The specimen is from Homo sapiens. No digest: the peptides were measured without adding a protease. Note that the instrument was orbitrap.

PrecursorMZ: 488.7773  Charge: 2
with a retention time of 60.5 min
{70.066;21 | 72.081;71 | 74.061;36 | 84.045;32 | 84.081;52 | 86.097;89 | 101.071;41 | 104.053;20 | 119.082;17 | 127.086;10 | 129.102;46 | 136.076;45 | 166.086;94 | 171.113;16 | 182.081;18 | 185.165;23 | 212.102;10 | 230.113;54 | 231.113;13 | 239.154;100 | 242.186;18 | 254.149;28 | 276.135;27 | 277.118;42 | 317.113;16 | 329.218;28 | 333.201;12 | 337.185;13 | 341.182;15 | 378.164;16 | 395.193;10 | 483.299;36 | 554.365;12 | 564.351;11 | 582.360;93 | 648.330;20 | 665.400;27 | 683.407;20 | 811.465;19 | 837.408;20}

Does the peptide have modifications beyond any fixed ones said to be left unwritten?
No, none.

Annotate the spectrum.
166.086 y1 +F, 395.193 y3 +TQ, 648.330 y6 +PGV, 242.186 b2 +KL, 329.218 b3 +S, 582.360 b6 +PGV, 683.407 b7 +T, 811.465 b8 +Q, 276.135 y2-H2O, 277.118 y2-NH3, 378.164 y3-NH3, 564.351 b6-H2O, 665.400 b7-H2O, 333.201 b7-H2O++, 554.365 a6, 212.102 int TQ-H2O, 230.113 int TQ, 254.149 int PGV, 341.182 int SPGV, 70.066 Imm-P, 72.081 Imm-V, 74.061 Imm-T, 84.045 Imm-Q-NH3, 84.081 Imm-K-NH3, 86.097 Imm-L/I, 101.071 Imm-Q

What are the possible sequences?
KLSPGVTQF
ID confidence: 99%
Close rivals: none

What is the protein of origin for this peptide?
Myotubularin-related protein 5 (SBF1, O95248), residues 658 to 666.